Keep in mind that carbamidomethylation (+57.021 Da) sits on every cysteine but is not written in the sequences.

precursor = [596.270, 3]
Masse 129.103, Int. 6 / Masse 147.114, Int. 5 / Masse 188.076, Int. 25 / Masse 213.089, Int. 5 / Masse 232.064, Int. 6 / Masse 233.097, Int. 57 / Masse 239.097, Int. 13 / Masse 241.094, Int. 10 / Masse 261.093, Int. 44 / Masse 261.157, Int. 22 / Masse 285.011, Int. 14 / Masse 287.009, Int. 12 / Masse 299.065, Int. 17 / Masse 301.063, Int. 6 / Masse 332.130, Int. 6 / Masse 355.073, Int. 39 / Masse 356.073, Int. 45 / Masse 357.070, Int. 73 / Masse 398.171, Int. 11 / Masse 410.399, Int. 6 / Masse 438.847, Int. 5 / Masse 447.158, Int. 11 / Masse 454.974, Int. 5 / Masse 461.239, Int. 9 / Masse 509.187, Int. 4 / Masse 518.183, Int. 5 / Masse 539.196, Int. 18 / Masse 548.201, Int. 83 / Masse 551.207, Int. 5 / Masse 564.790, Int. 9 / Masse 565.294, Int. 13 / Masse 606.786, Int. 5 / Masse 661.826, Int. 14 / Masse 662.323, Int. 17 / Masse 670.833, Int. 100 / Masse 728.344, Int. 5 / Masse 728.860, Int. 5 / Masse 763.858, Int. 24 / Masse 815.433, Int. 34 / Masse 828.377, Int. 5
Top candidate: MEADPDGQQPEKAENK 99%
Mods: none
Chemical formula: C72H115N21O30S
Explained intensity: 50%
Bond coverage: 9 of 15
Protein: SWI/SNF complex subunit SMARCC1 (SMARCC1, Q92922)
Observed mass: 1785.788 Da
Residues the ladder does not order: P5-D6, G7-Q9, P10-K12, A13-E14
Assigned peaks:
129.103,y1-18
147.114,y1
213.089,internal-DP
233.097,a2
261.093,b2
261.157,y2
332.130,b3
398.171,internal-PDGQ
447.158,b4
461.239,y4
564.790,y10^2+
565.294,y10^2+ isotope
661.826,y12-18^2+
662.323,y12-17^2+
670.833,y12^2+
728.344,y13^2+
763.858,y14^2+
815.433,y7
828.377,y15^2+

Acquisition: Sample origin: Homo sapiens. The enzyme used for digestion was trypsin. Fragmentation type: HCD.